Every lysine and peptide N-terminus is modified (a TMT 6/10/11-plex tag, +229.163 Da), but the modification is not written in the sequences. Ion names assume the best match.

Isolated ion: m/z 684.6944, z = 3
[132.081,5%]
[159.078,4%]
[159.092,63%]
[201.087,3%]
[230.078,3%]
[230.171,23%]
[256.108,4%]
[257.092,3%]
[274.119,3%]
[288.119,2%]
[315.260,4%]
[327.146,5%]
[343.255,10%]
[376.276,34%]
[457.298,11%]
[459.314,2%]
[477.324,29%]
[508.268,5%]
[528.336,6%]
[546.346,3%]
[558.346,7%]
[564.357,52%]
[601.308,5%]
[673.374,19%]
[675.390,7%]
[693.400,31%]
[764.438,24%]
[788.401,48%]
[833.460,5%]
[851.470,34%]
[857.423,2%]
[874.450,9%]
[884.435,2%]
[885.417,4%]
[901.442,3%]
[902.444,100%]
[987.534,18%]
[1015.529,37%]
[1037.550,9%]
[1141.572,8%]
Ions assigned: [(376.276, "y1"), (477.324, "y2"), (564.357, "y3"), (693.400, "y4"), (764.438, "y5"), (851.470, "y6"), (1037.550, "y7"), (343.255, "b1"), (457.298, "b2"), (558.346, "b3"), (673.374, "b4"), (788.401, "b5"), (902.444, "b6"), (1015.529, "b7"), (459.314, "y2-H2O"), (546.346, "y3-H2O"), (675.390, "y4-H2O"), (833.460, "y6-H2O"), (884.435, "b6-H2O"), (885.417, "b6-NH3"), (315.260, "a1"), (874.450, "a6"), (987.534, "a7"), (159.078, "SA internal"), (201.087, "AE internal"), (230.078, "DN internal"), (256.108, "WS-H2O internal"), (274.119, "WS internal"), (288.119, "SAE internal"), (159.092, "immonium W"), (230.171, "tag ion")]
Assignment: INTDDNIWSAESTK
ID confidence: almost certain
Other possibilities: none close
Theoretical neutral mass: 2051.0577 Da | Backbone bonds with an ion: 13 of 13 | Source protein: Probable cytochrome P450 6d5 (Cyp6d5, Q9VFP1) | Residues: 280-293 | Protein's organism: Drosophila melanogaster | Observed mass: 2051.061 Da | Order not shown by the fragments: none

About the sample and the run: The sample comes from Drosophila melanogaster. Conditions of this sample: run type: fraction series; strain: w1118; material: thorax (skeletal muscle), male; mixed conditions: age 1 week and 8 weeks; fraction: 14. Digest: trypsin. The instrument was Orbitrap Fusion, and the fragmentation method was HCD.